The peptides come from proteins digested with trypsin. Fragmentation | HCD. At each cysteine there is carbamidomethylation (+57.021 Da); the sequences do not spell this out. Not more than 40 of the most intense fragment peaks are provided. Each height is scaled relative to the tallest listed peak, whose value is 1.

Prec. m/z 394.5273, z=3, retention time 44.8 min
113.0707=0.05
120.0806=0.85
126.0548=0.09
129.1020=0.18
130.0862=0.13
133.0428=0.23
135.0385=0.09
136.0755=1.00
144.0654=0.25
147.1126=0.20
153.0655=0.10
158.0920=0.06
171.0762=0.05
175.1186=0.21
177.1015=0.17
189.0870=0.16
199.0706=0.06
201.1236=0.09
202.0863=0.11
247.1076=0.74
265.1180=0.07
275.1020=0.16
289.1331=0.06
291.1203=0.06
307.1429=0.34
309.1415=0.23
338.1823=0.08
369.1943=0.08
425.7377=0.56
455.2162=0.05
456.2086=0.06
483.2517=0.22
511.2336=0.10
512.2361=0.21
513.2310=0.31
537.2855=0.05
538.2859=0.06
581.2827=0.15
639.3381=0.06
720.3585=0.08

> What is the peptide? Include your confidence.
DTDLRGWYR [almost certain, 99%]

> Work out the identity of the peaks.
imm Y = 136.0755, y1-NH3 = 158.0920, y1 = 175.1186, a2 = 189.0870, b2-H2O = 199.0706, y2 = 338.1823, y5++ = 369.1943, y6++ = 425.7377, y7++ = 483.2517, y4 = 581.2827, y5-NH3 = 720.3585

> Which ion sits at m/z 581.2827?
The ion y4 gives the peak at m/z 581.2827; it corresponds to the last 4 residues (GWYR), charge 1+.

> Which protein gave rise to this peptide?
Uromodulin (UMOD, P07911), residues 196 to 204.

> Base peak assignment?
The signal at m/z 136.0755 is annotated imm Y: the immonium ion of tyrosine.

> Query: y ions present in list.
y1, y2, y4, y5, y6 and y7.